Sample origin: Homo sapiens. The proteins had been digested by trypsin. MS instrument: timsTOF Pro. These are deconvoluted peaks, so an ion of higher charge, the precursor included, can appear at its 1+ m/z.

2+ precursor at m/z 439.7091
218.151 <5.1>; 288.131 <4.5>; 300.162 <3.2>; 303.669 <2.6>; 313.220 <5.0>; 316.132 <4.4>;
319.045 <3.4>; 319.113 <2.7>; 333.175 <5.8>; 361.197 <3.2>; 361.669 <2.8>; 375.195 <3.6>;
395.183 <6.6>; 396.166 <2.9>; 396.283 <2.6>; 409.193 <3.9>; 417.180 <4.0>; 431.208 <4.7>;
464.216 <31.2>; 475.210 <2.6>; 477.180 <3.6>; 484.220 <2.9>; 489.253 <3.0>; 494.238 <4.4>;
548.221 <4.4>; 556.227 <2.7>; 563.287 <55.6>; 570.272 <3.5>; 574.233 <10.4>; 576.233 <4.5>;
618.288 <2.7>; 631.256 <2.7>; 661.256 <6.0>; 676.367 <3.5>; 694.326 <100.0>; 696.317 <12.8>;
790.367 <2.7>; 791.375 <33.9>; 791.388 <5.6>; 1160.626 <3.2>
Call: SPMVMDAK, 0.99
Elemental formula: C36H63N9O12S2
Calculated mass: 877.4038 Da
Precursor mass error: -0.1 ppm
Protein's organism: Homo sapiens
Annotated peaks:
218.151: y_2
316.132: b_3
333.175: y_3
417.180: internal VMDA
464.216: y_4
477.180: internal MVMD
563.287: y_5
574.233: internal PMVMD
661.256: b_6
694.326: y_6
791.375: y_7